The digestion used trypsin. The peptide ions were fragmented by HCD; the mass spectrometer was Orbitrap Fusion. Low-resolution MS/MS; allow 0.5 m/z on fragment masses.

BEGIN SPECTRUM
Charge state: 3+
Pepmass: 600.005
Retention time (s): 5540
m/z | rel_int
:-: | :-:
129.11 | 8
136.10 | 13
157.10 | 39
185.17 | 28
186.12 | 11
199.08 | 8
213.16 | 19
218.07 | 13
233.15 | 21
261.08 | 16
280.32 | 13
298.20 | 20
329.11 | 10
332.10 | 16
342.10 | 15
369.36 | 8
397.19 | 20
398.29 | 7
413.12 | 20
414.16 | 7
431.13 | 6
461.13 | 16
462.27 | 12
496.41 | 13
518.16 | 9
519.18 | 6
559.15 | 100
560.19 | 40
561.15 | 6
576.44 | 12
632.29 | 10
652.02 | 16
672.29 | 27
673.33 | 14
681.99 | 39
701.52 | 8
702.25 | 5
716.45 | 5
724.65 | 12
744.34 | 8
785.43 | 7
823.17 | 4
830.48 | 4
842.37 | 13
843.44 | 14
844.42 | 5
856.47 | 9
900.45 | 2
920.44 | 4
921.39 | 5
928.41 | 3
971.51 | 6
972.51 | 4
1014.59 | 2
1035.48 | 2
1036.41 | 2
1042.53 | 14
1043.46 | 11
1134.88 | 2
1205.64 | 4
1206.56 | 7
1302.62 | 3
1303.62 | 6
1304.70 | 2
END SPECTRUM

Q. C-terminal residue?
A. K, lysine.

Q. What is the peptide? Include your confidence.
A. ALIVVPYAEGIIPDEAK
Reliability: firm, 99%

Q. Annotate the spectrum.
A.
129.11  y1-H2O
136.10  imm(Y)
157.10  a2
185.17  b2
199.08  b4 2+
218.07  y2
280.32  y5 2+
298.20  b3
329.11  y3-H2O
397.19  b4
398.29  b4 isotope
413.12  y8-NH3 2+ or y8-H2O 2+
496.41  b5
559.15  y5
560.19  y5 isotope
652.02  y12 2+
672.29  y6
673.33  y6 isotope
701.52  y13 2+
785.43  y7
842.37  y8
971.51  y9
972.51  y9 isotope
1042.53  y10
1043.46  y10 isotope
1205.64  y11
1302.62  y12